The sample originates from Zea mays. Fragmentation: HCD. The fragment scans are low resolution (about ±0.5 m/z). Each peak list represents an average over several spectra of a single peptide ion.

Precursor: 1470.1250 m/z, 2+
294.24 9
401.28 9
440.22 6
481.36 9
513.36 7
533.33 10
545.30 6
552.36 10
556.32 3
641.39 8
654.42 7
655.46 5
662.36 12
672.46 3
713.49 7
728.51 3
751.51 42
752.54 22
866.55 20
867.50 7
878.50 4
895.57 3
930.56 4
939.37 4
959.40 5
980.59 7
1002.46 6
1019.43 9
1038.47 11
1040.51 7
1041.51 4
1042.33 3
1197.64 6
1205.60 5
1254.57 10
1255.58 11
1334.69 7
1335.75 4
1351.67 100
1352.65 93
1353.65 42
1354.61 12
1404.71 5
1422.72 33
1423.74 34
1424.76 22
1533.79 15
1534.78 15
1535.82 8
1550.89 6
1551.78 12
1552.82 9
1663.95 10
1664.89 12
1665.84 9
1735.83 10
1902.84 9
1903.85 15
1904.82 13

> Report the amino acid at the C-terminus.
Lysine [K].

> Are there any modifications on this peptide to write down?
Yep: carbamidomethylation on C1, carbamidomethylation on C9, carbamidomethylation on C19 and carbamidomethylation on C23.

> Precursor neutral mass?
2938.235 Da, the result of (m/z minus 1.00728) times 2.

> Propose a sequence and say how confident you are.
1. C(+57.02)DADVTSQC(+57.02)PAALQAPGGC(+57.02)DNPC(+57.02)TVFK - 98%

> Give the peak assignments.
y2 294.24 | y5 654.42 | y6 751.51 | y8 980.59 | y10 1197.64 | y11 1254.57 | y12 1351.67 | y13 1422.72 | y14 1550.89 | y15 1663.95 | y18 1902.84 | b6 662.36 | b11 1205.60 | y12-NH3 1334.69 | y13-H2O 1404.71 | y14-NH3 1533.79 | b9-H2O 1019.43 | a5 533.33 | y6+i 752.54 | y12-NH3+i 1335.75 | y12+i 1352.65 | y13+i 1423.74 | y14-NH3+i 1534.78 | y15+i 1664.89

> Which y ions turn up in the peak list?
y2, y5, y6, y8, y10, y11, y12, y13, y14, y15 and y18.

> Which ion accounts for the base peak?
The ion y12 gives the peak at m/z 1351.67; it corresponds to the last 12 residues (PGGCDNPCTVFK), charge 1+.